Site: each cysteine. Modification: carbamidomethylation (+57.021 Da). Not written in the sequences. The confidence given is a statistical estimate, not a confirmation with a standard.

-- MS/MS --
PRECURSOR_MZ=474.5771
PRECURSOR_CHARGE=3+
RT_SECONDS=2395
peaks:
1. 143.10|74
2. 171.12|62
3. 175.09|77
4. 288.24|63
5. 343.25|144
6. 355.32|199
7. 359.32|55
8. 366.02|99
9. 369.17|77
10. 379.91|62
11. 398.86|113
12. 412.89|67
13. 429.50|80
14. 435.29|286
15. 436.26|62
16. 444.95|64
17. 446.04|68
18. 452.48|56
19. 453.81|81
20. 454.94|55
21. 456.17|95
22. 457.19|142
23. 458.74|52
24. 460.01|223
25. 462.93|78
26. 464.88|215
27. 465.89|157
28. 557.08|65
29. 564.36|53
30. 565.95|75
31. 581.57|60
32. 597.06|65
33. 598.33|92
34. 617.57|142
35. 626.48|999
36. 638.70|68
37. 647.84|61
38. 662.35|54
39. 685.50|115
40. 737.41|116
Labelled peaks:
* 175.09 = y1
* 288.24 = y2
* 435.29 = y3
* 598.33 = y4
* 685.50 = y5
* 626.48 = y11 2+
* 171.12 = b2
* 737.41 = b8
* 369.17 = b8 2+
* 412.89 = b9 2+
* 617.57 = y11-H2O 2+
* 143.10 = a2
* 343.25 = b4 or y5 2+
* 436.26 = y3 iso1
Sequence: GLDGHSGISYFLR, probability 99%
Calculated monoisotopic mass: 1420.7099 Da | Precursor error: -0.3 ppm | Intensity explained: 50% | Backbone bonds with an ion: 6 of 12 | From protein: Uncharacterized protein (Tb11.02.5660, Q384P0) | Position in protein: 230-242 | Taxon: Trypanosoma brucei | Order not fixed by the main ion series: G1-L2, D3-I8

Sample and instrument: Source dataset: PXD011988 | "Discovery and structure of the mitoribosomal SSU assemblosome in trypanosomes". The biological material was derived from Trypanosoma brucei brucei TREU927. Recorded for this sample: strain: TREU927; material: affinity-purified mitoribosomal small subunit assembly intermediate. Digestion protease: trypsin. The spectra were recorded on LTQ Orbitrap Elite. Low-resolution MS/MS; allow 0.5 m/z on fragment masses.